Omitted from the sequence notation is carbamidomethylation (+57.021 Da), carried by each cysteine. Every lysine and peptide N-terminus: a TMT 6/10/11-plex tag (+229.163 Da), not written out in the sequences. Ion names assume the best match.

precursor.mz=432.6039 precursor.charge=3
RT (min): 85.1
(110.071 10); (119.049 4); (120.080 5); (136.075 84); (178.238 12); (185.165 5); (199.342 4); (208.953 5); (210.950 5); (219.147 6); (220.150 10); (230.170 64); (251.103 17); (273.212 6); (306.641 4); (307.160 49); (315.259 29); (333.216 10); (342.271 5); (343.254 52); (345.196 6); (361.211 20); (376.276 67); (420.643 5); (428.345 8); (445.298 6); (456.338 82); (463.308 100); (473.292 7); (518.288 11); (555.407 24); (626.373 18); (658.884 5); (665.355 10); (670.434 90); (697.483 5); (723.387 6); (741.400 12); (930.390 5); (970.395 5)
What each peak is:
- 376.28: y1 +K
- 463.31: y2 +S
- 626.37: y3 +Y
- 741.40: y4 +D
- 343.25: b1 +I
- 456.34: b2 +L
- 555.41: b3 +V
- 670.43: b4 +D
- 445.30: y2-H2O
- 723.39: y4-H2O
- 315.26: a1
- 428.35: a2
- 251.10: internal YS
- 136.08: immonium Y
- 230.17: whole tag
Possible peptides:
1) ILVDYSK: 0.99
Modified residues: only the fixed ones | Formula: C55[13C]8H104N10[15N]2O16 | Precursor error: -0.3 ppm | Explained intensity: 75% | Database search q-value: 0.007 | Observed mass: 1294.790 Da | Order taken from the database: none

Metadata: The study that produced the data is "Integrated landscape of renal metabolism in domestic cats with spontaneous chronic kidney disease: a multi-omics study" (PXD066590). The sample material stems from Felis catus. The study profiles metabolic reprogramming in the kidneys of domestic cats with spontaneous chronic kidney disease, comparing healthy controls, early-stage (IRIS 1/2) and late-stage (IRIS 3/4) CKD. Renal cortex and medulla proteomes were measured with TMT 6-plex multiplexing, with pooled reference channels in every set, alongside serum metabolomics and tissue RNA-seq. Experimental condition: material: kidney medulla. Proteolytic enzyme: trypsin. Recorded on Orbitrap Fusion Lumos.